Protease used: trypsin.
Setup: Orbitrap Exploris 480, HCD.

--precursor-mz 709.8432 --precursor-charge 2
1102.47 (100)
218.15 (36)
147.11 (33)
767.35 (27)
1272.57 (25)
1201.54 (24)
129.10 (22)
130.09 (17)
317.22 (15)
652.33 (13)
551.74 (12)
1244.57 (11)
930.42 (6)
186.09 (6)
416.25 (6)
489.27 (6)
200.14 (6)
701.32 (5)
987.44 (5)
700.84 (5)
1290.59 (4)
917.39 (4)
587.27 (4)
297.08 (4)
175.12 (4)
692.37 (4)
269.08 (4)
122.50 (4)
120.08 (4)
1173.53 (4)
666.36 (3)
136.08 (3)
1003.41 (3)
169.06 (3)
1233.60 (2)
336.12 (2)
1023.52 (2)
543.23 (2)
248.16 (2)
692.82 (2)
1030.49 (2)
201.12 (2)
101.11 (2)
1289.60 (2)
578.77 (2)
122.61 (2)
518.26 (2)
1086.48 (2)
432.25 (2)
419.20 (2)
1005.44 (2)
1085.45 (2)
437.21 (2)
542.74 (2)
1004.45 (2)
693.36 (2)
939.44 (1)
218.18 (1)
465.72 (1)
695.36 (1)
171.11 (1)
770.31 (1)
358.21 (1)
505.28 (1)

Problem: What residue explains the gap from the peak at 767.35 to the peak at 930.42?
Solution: They sit 163.07 apart, and that matches tyrosine (Y) (residue mass 163.06).

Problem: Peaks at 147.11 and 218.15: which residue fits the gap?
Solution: They sit 71.04 apart, and that matches alanine (A) (residue mass 71.04).

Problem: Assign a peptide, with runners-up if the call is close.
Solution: GQFRYDYGDVAK (0.98)

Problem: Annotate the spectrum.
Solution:
  147.11 y1
  218.15 y2
  317.22 y3
  432.25 y4
  1233.60 y10
  186.09 b2
  489.27 b4
  767.35 b6
  930.42 b7
  465.72 b7 2+
  987.44 b8
  1102.47 b9
  551.74 b9 2+
  1201.54 b10
  1272.57 b11
  129.10 y1-H2O
  130.09 y1-NH3
  200.14 y2-H2O
  201.12 y2-NH3
  169.06 b2-NH3
  1085.45 b9-NH3
  542.74 b9-H2O 2+
  543.23 b9-NH3 2+
  1173.53 a10
  1244.57 a11
  700.84 precursor-H2O 2+
  701.32 precursor-NH3 2+
  171.11 int VA
  336.12 int DYG
  101.11 immonium K
  120.08 immonium F
  136.08 immonium Y

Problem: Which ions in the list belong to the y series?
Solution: y1, y2, y3, y4 and y10.